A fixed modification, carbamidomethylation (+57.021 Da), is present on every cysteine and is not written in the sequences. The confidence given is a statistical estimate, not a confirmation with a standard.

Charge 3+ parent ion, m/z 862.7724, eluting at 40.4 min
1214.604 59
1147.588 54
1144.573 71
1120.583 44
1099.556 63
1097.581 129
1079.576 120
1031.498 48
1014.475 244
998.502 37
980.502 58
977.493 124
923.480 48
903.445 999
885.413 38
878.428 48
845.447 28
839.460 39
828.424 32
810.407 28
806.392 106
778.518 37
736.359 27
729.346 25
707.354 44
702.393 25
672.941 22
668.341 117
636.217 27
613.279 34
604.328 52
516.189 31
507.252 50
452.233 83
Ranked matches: no reliable match
Measured neutral mass: 2585.295 Da

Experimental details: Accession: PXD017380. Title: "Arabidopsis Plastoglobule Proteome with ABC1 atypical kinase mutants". Material from Arabidopsis thaliana was analysed. Digested with trypsin. These spectra were measured on Q Exactive.